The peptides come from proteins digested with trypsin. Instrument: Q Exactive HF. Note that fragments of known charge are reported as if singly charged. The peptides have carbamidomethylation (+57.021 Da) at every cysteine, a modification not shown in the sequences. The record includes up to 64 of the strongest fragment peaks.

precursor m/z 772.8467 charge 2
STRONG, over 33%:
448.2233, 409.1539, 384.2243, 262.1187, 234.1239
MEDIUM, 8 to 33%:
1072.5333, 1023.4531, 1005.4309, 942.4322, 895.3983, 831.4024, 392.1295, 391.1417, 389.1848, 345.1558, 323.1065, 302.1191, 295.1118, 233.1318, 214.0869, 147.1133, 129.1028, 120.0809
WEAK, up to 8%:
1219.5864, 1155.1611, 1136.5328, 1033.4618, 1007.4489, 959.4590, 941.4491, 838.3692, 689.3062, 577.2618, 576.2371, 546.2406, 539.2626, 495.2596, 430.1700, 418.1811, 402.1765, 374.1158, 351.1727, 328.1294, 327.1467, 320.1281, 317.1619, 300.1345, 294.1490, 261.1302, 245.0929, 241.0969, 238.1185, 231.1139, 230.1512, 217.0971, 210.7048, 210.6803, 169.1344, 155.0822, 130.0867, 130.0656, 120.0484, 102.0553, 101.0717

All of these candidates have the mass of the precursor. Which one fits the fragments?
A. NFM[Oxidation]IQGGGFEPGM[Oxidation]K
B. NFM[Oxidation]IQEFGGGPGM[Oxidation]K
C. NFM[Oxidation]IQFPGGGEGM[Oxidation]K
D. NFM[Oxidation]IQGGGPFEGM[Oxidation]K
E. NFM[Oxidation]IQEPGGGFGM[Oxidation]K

It's A: NFM[Oxidation]IQGGGFEPGM[Oxidation]K. b and y ion matches: 11 for A, 9 for B, 8 for C, 9 for D and 8 for E.

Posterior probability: 99%
Peak annotations: [(101.0717, "Imm-Q"), (102.0553, "Imm-E"), (120.0809, "Imm-F"), (129.1028, "y1-18"), (130.0867, "y1-17"), (147.1133, "y1"), (155.0822, "PG internal"), (230.1512, "y2-64"), (234.1239, "a2"), (245.0929, "b2-17"), (262.1187, "b2"), (294.1490, "y2"), (295.1118, "FM[Oxidation] internal"), (302.1191, "PGM[Oxidation] internal"), (345.1558, "b3-64"), (351.1727, "y3"), (384.2243, "y4-64"), (389.1848, "M[Oxidation]IQ internal"), (391.1417, "b3-18"), (392.1295, "b3-17"), (409.1539, "b3"), (448.2233, "y4"), (577.2618, "y5"), (689.3062, "b6-18"), (831.4024, "y9-64"), (838.3692, "y8"), (895.3983, "y9"), (959.4590, "y10-64"), (1005.4309, "y10-18"), (1023.4531, "y10"), (1136.5328, "y11")]